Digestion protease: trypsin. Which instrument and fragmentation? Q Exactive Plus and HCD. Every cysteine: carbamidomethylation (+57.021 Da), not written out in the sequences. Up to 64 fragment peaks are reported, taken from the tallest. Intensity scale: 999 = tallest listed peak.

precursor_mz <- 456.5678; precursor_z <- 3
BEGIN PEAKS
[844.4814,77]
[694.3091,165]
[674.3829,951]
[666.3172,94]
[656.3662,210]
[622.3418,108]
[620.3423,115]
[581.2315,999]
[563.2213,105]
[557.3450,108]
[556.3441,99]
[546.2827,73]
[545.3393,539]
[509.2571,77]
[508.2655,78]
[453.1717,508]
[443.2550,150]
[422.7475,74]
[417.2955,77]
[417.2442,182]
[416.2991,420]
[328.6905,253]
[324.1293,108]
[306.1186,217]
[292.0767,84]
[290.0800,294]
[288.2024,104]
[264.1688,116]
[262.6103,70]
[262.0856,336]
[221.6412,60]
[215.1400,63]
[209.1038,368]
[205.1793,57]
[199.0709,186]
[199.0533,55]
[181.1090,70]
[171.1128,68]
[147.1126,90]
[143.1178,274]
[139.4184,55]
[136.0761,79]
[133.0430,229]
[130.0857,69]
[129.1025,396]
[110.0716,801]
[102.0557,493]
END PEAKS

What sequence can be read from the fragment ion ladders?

A precursor at m/z 456.5678 with charge 3+ means a neutral mass of 1366.682 Da.

Starting from water plus a proton (19.018), the y series reads from the C-terminus:
y1 147.1126: +128.0948 = K
y3 416.2991: +269.1865 = possibly L/I + R (order not shown)
y4 545.3393: +129.0402 = E
y5 674.3829: +129.0436 = E
y7 844.4814: +170.0985 = possibly A + V, or G + L/I (order not shown)
From the last y ion to the intact peptide (MH+): 523.21 = an unread stretch

b series, N-terminal residue first, counted from a proton (1.007):
b2 209.1038: +208.0965 = possibly A + H (order not shown)
b3 324.1293: +115.0255 = D
b4 453.1717: +129.0424 = E
b 581.2315: +128.0598 = possibly Q, or A + G (order not shown)
b 694.3091: +113.0776 = L/I

b 453.1717 plus y 844.4814 differs from the neutral mass plus two protons by 71.04 = A
b 581.2315 plus y 844.4814 differs from the neutral mass plus two protons by 57.02 = G

What the steps support is (208.0965 Da)DEAGLEE(269.1865 Da)K; they leave the rest open. Each L may be isoleucine.

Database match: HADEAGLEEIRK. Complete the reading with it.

The gap of 208.0965 is HA, calculated 208.096.
The gap of 269.1865 is IR, calculated 269.185.
Peptide mass: 1366.684 Da (calculated).

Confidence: 99%
Identified fragments:
102.0557 → Imm-E
110.0716 → Imm-H
129.1025 → y1-H2O
130.0857 → y1-NH3
143.1178 → internal-GL-CO
147.1126 → y1
171.1128 → internal-GL
181.1090 → a2
209.1038 → b2
262.6103 → b5++
264.1688 → y4-H2O++
306.1186 → b3-H2O
324.1293 → b3
328.6905 → y5-H2O++
416.2991 → y3
422.7475 → y7++
453.1717 → b4
545.3393 → y4
563.2213 → b6-H2O
581.2315 → b6
656.3662 → y5-H2O
666.3172 → a7
674.3829 → y5
694.3091 → b7
844.4814 → y7